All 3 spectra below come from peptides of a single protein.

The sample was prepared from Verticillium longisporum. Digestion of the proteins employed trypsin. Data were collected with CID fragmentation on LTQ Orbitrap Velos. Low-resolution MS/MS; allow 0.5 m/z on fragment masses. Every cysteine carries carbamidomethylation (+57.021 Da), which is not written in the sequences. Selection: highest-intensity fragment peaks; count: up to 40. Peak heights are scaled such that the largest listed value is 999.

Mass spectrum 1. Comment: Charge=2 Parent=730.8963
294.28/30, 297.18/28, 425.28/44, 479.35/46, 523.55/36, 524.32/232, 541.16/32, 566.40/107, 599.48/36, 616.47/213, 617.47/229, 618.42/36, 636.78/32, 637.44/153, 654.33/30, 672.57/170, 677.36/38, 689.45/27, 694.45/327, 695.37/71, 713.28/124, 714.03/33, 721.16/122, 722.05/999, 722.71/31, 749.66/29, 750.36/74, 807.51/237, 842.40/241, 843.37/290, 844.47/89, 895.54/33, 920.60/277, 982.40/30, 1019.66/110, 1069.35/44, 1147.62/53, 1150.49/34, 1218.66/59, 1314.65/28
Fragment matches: y2 (294.28), y4 (479.35), y5 (566.40), y6 (694.45), y7 (807.51), y8 (920.60), y9 (1019.66), y10 (1147.62), y11 (1218.66), b6 (654.33), b8 (895.54), y6-NH3 (677.36), b3-NH3 (297.18), b4-NH3 (425.28), b5-NH3 (524.32), b6-NH3 (637.44), b7-NH3 (750.36), p-H2O++ (722.05), y6 M+1 (695.37)
Plausible peptides:
- QNAQVLIQSNAFK (secure, 99%)

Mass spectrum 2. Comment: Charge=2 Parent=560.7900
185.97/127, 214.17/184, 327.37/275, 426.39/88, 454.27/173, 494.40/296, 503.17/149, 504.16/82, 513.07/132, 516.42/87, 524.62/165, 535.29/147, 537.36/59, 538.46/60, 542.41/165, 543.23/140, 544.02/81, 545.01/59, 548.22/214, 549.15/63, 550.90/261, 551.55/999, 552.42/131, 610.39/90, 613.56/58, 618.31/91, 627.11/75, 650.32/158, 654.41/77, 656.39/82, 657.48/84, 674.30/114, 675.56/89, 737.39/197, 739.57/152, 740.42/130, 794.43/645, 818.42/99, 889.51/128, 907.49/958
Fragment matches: y4 (494.40), y6 (650.32), y7 (737.39), y8 (794.43), y9 (907.49), b2 (214.17), b3 (327.37), y9-H2O (889.51), b7-NH3 (610.39), a2 (185.97), b5-NH3 or y9++ (454.27)
Plausible peptides:
- NVLGSVGDGFR (secure, 99%)

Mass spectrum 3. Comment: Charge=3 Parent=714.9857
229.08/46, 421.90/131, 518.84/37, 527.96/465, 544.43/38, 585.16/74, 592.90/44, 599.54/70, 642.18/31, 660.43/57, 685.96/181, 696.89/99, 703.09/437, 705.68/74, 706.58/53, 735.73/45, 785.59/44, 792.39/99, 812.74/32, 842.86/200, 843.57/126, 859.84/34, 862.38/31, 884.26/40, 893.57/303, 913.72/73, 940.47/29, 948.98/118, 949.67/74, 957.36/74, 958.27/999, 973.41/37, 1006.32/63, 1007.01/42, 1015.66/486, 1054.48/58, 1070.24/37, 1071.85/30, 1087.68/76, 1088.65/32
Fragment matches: y4 (544.43), y9++ (592.90), y10++ (685.96), y12++ (792.39), y13++ (842.86), y14++ (893.57), y15++ (958.27), y16++ (1015.66), b2 (229.08), y15-H2O++ (948.98)
Plausible peptides:
- IDETTNVWVDHCEFYSK (secure, 99%)

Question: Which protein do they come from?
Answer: Pectate lyase A like protein (HYQ45_011262, A0A8I2ZH77).

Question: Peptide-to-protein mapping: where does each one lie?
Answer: NVLGSVGDGFR (132-142), IDETTNVWVDHCEFYSK (143-159), QNAQVLIQSNAFK (252-264).

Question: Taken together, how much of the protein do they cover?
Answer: The covered part amounts to 41 of 331 residues (12%).